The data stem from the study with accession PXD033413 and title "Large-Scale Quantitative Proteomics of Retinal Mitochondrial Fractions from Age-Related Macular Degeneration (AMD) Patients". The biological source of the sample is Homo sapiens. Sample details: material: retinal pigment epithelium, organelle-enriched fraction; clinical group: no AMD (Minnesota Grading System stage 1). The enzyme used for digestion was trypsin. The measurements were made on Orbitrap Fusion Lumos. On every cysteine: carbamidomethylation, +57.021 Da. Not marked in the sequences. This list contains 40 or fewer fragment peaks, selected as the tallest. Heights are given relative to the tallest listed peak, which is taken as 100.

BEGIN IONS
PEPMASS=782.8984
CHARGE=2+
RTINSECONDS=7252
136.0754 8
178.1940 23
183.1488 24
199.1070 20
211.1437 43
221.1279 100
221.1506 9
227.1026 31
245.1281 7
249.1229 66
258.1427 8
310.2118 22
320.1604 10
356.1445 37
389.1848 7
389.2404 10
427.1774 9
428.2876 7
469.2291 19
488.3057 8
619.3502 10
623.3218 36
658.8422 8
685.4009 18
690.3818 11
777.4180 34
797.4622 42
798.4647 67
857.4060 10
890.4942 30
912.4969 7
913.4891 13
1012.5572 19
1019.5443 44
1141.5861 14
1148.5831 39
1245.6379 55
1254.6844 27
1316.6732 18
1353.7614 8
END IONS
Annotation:
221.1279: a2
249.1229: b2
1245.6379: y11
1019.5443: y9
1148.5831: y10
356.1445: internal PEE
623.3218: y11(2+)
777.4180: y7
227.1026: internal PE
890.4942: y8
199.1070: internal PE-28
469.2291: internal PEEI
1316.6732: y12
690.3818: y6
857.4060: b8-18
619.3502: y5
320.1604: b3
389.2404: y3
258.1427: y2-18
658.8422: y12(2+)
488.3057: y4
389.1848: internal SAMV
Suggested sequence: TFAPEEISAMVLT[Formyl]K
Assignment confidence: 90%
Modified residues: formylation on T13 | Molecular formula: C70H113N15O23S | Mass error: -2.0 ppm | Matched intensity: 62% | Backbone bonds with an ion: 10 of 13 | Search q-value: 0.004 | From protein: Endoplasmic reticulum chaperone BiP (HSPA5, P11021) | Measured neutral mass: 1563.782 Da | Order not shown by the fragments: T1-F2, L12-K14